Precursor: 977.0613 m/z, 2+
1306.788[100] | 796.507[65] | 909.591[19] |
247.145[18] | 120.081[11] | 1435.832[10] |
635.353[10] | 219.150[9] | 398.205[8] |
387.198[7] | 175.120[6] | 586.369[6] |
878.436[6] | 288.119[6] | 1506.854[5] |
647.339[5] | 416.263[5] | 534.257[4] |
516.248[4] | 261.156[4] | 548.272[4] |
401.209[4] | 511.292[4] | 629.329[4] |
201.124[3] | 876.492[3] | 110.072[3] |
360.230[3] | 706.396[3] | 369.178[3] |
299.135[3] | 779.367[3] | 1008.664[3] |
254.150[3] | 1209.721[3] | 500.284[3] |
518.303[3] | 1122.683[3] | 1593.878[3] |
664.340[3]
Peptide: VFLSAEPSNVIPIGILQR - firm, 99%
Modifications: none
Calculated mass: 1952.1095 Da
Precursor error: -0.7 ppm
Matched intensity: 79%
Bond coverage: 10 of 17
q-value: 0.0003
From protein: Dynein heavy chain, putative (Tb11.02.0760, Q386I6)
Protein positions: 4163-4180
Organism: Trypanosoma brucei
Stretches of unproven order: V1-F2, S4-A5, P7-N9, P12-I13, G14-I15, L16-Q17
Labelled peaks: 120.081 = imm F | 175.120 = y1 | 201.124 = int LS | 219.150 = a2 | 247.145 = b2 | 288.119 = int SAE | 299.135 = int PSN | 360.230 = b3 | 398.205 = int PSNV | 416.263 = y3 | 500.284 = b5-H2O | 511.292 = int PSNVI | 518.303 = b5 | 586.369 = y5 | 629.329 = b6-H2O | 647.339 = b6 | 796.507 = y7 | 909.591 = y8 | 1008.664 = y9 | 1306.788 = y12 | 1435.832 = y13

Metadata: The biological material was derived from Trypanosoma brucei. Experimental condition: material: cells; time: bloodstream form. Enzymatic digestion was performed using trypsin. The data come from Q Exactive. Fragment peaks have been charge-reduced to 1+ wherever their charge could be determined.